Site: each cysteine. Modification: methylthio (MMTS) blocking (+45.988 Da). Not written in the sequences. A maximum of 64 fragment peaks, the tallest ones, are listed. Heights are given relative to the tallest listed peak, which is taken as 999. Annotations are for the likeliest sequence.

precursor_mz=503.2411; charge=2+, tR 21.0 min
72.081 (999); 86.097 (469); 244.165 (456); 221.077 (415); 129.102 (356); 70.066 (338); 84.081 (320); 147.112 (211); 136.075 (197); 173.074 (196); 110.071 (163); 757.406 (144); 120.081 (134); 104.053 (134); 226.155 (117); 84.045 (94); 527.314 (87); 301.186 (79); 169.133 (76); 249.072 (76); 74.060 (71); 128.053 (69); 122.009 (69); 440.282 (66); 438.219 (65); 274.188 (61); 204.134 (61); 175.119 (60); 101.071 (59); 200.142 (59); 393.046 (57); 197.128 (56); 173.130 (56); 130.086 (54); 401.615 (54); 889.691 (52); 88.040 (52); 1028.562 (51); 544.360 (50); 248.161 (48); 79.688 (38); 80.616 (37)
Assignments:
* 147.112 = y1 +K
* 244.165 = y2 +P
* 440.282 = y4 +PV
* 527.314 = y5 +S
* 757.406 = y7 +TE
* 249.072 = b2 +VC
* 129.102 = y1-H2O
* 130.086 = y1-NH3
* 226.155 = y2-H2O
* 221.077 = a2
* 169.133 = int(PV-CO)
* 197.128 = int(PV)
* 70.066 = P immonium
* 72.081 = V immonium
* 74.060 = T immonium
* 84.045 = E-H2O immonium
* 84.081 = K-NH3 immonium
Putative peptide: VCTESPVPK [99%]
Modified residues: only the fixed ones; Calculated mass: 1004.4671 Da; Precursor error: +0.6 ppm; Matched intensity: 62%; Bonds covered: 5 of 8; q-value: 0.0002; From protein: Uncharacterized protein LOC103515273 isoform X1 (LOC103515273, A0A1S3DCW9); Position in protein: 145-153; Protein's organism: Diaphorina citri; Precursor neutral mass: 1004.468 Da; Residues whose order the peaks leave open: V1-C2, T3-E4, P6-V7

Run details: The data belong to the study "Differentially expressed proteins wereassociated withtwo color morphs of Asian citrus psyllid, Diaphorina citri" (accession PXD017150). Species of origin: Diaphorina citri. The protein sample was treated with trypsin for digestion. For these measurements the instrument was Q Exactive.